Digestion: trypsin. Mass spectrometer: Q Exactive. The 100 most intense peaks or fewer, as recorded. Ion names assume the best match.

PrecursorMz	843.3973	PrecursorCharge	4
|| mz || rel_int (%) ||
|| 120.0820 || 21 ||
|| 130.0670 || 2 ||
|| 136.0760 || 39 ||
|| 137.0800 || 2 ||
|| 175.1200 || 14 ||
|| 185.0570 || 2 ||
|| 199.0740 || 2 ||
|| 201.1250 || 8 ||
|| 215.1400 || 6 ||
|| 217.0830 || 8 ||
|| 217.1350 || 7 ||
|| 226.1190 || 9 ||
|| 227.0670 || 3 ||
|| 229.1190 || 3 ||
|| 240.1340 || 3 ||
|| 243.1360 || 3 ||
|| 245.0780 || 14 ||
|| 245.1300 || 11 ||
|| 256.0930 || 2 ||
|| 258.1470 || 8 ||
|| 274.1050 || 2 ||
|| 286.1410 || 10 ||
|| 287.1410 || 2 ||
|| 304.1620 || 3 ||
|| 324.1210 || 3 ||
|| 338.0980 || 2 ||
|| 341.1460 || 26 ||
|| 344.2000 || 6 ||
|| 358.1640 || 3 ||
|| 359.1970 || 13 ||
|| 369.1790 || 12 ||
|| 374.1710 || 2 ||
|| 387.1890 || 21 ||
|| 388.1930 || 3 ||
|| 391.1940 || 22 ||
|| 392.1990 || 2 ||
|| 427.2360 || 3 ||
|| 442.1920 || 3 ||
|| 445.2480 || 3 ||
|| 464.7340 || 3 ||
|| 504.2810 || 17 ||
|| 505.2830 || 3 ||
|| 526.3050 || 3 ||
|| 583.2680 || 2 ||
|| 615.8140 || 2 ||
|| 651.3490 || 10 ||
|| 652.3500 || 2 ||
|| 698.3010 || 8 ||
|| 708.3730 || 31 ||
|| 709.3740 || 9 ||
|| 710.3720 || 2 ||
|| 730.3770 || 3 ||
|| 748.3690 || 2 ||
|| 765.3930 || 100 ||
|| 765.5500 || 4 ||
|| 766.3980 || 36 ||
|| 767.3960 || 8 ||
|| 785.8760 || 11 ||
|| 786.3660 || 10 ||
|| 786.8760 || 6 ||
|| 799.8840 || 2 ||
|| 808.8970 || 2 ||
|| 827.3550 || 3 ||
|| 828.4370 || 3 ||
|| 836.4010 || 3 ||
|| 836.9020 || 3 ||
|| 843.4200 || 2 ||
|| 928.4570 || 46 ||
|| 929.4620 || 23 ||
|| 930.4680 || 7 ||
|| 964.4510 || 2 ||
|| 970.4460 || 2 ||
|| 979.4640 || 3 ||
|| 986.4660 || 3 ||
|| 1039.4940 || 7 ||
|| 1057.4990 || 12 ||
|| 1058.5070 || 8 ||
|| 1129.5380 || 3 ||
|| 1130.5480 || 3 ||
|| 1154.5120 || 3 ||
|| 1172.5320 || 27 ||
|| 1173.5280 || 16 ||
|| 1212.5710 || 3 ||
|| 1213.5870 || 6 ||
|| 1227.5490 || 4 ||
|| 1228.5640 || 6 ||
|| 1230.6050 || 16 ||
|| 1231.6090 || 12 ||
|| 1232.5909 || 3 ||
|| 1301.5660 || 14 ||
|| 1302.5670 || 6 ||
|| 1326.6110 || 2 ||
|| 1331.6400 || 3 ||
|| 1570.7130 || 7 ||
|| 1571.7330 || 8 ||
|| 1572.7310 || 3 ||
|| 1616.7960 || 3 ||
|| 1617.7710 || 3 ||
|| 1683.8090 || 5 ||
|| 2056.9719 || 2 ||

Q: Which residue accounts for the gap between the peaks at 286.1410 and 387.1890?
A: The match is threonine (T): gap 101.0480, residue mass 101.0477.

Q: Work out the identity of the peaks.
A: Imm-F at 120.0820, Imm-Y at 136.0760, Imm-Y 13C at 137.0800, y1+ at 175.1200, internal DT-H2O at 199.0740, internal VT at 201.1250, internal IT at 215.1400, internal DT at 217.0830, internal PF-CO at 217.1350, internal PQ at 226.1190, internal ED-H2O at 227.0670, internal DL at 229.1190, internal LE at 243.1360, internal ED at 245.0780, internal PF at 245.1300, a3+ at 258.1470, b3+ at 286.1410, y2+ at 304.1620, internal PQD at 341.1460, internal PFV at 344.2000, internal DLE at 358.1640, a4+ at 359.1970, b4-H2O+ at 369.1790, y3-NH3+ at 374.1710, b4+ at 387.1890, b4+ 13C at 388.1930, y3+ at 391.1940, y3+ 13C at 392.1990, internal DTPQ at 442.1920, internal TPFV at 445.2480, y8++ at 464.7340, y4+ at 504.2810, y4+ 13C at 505.2830, y5+ at 651.3490, y5+ 13C at 652.3500, internal PQDLED at 698.3010, y6+ at 708.3730, y6+ 13C at 709.3740, y6+ 13C2 at 710.3720, b7+ at 730.3770, y7-NH3+ at 748.3690, y7+ at 765.3930, y7+ 13C at 766.3980, y7+ 13C2 at 767.3960, b14-H2O++ at 799.8840, b14++ at 808.8970, y8+ at 928.4570, y8+ 13C at 929.4620, y8+ 13C2 at 930.4680, b17-NH3++ at 970.4460, y9-H2O+ at 1039.4940, y9+ at 1057.4990, y9+ 13C at 1058.5070, y10-H2O+ at 1154.5120, y10+ at 1172.5320, y10+ 13C at 1173.5280, y11+ at 1301.5660, y11+ 13C at 1302.5670, b14+ at 1616.7960

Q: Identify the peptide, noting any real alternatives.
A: N[Deamidated]GITPFVTVFHWDTPQDLEDEYGGFLSER (confidence 0.95)